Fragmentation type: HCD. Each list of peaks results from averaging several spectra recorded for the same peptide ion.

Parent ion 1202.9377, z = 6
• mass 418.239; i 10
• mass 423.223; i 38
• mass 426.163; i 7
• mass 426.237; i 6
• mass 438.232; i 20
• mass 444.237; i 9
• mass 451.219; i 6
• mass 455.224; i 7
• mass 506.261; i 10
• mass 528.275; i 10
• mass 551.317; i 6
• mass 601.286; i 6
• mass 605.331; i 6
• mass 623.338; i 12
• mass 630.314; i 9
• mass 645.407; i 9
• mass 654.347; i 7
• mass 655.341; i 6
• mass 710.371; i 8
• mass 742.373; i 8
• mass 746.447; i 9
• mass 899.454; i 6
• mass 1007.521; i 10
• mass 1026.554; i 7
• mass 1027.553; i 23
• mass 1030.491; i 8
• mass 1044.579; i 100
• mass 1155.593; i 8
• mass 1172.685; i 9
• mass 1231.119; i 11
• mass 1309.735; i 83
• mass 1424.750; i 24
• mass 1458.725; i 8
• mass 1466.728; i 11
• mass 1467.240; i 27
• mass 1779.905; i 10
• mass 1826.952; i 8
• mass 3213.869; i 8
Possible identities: {"DYFPEPVTVSWNSGALTSGVHTFPAVLQSSGLYSLSSVVTVPSSSLGTQTYIC(cam)NVN(deam)HKPSNTKVDKR": "55%"}
Marked peaks: y3 (418.24) | internal PEPV (423.22) | b3 (426.16) | internal YSLS (451.22) | internal QTYI (506.26) | internal PSNTK (528.28) | internal PEPVTV (623.34) | y5 (645.41) | y6 (746.45) | y15++ (899.45) | y9-H2O (1026.55) | y9-NH3 (1027.55) | b9-H2O (1030.49) | y9 (1044.58) | y10 (1172.69) | y21++ (1231.12) | y11 (1309.74) | y12 (1424.75) | y26++ (1466.73) | y26++ isotope (1467.24) | y15-H2O (1779.91)